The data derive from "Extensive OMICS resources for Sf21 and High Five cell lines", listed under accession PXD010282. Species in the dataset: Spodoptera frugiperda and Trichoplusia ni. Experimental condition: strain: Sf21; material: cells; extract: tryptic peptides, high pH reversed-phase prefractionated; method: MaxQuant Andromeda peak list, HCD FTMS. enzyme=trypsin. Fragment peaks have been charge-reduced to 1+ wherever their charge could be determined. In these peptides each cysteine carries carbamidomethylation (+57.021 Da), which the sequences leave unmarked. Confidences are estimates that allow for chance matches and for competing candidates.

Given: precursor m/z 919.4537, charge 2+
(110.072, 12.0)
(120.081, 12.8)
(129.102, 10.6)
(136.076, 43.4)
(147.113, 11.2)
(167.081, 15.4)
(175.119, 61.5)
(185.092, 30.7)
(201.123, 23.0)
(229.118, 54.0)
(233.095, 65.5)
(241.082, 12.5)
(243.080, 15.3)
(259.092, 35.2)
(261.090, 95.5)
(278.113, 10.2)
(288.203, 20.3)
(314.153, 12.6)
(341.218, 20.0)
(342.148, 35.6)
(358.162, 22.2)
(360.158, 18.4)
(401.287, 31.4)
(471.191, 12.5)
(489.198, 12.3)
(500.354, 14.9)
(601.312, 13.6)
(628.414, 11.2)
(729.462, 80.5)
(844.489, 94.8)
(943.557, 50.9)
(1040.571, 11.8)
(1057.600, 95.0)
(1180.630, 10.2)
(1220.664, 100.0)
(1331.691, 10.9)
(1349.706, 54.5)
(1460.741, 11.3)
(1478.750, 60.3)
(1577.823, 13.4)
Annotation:
- y1, 175.119
- y2, 288.203
- y3, 401.287
- y4, 500.354
- y5, 628.414
- y6, 729.462
- y7, 844.489
- y8, 943.557
- y9, 1057.600
- y10, 1220.664
- y11, 1349.706
- y12, 1478.750
- y13, 1577.823
- b2, 261.090
- b3, 360.158
- b4, 489.198
- y9-NH3, 1040.571
- y11-H2O, 1331.691
- y12-H2O, 1460.741
- b2-H2O, 243.080
- b3-H2O, 342.148
- b4-H2O, 471.191
- a2, 233.095
- int(VE-CO), 201.123
- int(VE), 229.118
- int(EE-H2O), 241.082
- int(EE), 259.092
- int(YN), 278.113
- int(QVL), 341.218
- int(VEE), 358.162
- imm. Y, 136.076
Candidate sequences: {"EMVEEYNVDTQVLLR": 0.99}
Modifications: none
Matched intensity: 90%
Neutral mass: 1836.893 Da